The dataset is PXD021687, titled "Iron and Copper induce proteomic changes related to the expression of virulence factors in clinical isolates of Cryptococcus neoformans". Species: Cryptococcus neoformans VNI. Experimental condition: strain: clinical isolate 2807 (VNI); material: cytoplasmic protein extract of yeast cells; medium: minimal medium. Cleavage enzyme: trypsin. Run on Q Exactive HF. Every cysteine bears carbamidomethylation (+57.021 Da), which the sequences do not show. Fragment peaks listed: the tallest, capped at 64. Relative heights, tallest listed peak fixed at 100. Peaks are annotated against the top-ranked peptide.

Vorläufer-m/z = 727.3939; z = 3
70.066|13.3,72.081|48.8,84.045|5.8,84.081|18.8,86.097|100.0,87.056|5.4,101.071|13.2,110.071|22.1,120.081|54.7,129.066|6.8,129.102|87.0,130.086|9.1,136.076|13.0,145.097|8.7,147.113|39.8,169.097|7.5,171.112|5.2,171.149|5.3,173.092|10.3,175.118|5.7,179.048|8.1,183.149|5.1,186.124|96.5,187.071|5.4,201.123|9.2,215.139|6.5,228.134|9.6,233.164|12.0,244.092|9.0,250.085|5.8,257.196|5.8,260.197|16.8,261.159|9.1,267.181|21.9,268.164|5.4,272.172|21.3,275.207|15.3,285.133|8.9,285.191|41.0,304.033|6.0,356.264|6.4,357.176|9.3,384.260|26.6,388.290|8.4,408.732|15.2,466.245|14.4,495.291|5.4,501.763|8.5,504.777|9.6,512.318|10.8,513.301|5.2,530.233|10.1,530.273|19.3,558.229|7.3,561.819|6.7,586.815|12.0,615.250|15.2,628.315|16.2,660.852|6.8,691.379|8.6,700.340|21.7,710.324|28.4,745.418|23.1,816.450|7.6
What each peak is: y(1)+ (147.113), y(2)+ (275.207), y(3)+ (388.290), y(7)+ (745.418), y(8)+ (816.450), y(8)++ (408.732), y(9)++ (466.245), y(10)++ (501.763), y(11)++ (530.273), y(12)++ (586.815), b(2)+ (186.124), b(3)+ (285.191), b(4)+ (384.260), b(5)+ (512.318), b(9)++ (504.777), y(1)-H2O+ (129.102), y(1)-NH3+ (130.086), b(2)-NH3+ (169.097), b(3)-H2O+ (267.181), b(3)-NH3+ (268.164), b(5)-NH3+ (495.291), a(3)+ (257.196), a(4)+ (356.264), internal GA (129.066), internal LG (171.112), internal AD (187.071), internal VQ (228.134), internal FL-CO (233.164), internal NE (244.092), internal FL (261.159), internal NEI (357.176), imm. V (72.081), imm. E-H2O (84.045), imm. K-NH3 (84.081), imm. L/I (86.097), imm. N (87.056), imm. Q (101.071), imm. F (120.081), imm. Y (136.076)
Best candidate: GKVVQSYVFLGADAGGNEIKK (99%)
PTMs: none; Chemical formula: C98H158N26O30; Error: -1.8 ppm; Cleavages seen: 13 of 20; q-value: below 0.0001; Protein's organism: Cryptococcus neoformans; Neutral mass: 2179.160 Da; Order not fixed by the main ion series: G1-K2, S6-F9, G15-E18